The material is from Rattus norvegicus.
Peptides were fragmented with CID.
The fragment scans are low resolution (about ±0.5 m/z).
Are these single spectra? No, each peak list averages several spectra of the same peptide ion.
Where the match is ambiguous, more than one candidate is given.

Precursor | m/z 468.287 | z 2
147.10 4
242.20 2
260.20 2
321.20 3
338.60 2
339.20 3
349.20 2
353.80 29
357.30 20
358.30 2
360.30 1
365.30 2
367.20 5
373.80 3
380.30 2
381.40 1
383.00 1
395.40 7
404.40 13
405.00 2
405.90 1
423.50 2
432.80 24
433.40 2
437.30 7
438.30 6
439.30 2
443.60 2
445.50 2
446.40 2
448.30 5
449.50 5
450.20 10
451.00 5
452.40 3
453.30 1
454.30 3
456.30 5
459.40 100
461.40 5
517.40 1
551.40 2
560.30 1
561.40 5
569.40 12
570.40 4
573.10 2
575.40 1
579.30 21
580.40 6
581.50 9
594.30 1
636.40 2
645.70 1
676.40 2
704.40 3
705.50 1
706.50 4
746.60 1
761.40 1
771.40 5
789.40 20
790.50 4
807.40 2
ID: AGTHVLPLK
Chance of being right: 99%
Modified residues: none
Chemical formula: C43H74N12O11
Monoisotopic mass: 934.5600 Da
Share of listed intensity explained: 68%
Protein match: Alpha-2-macroglobulin (A2m, P06238)
Order taken from the database: V5-L6, P7-L8
Interpreted peaks: 459.40 [precursor-H2O^2+]; 353.80 [y(6)^2+]; 432.80 [y(8)^2+]; 579.30 [b(6)]; 789.40 [b(8)]; 357.30 [y(3)]; 404.40 [y(7)^2+]; 569.40 [y(5)]; 580.40 [b(6) isotope]; 367.20 [b(4)]; 771.40 [b(8)-H2O]; 448.30 [b(5)-H2O]; 561.40 [b(6)-H2O]; 706.50 [y(6)]; 570.40 [y(5) isotope]; 147.10 [y(1)]; 358.30 [y(3) isotope]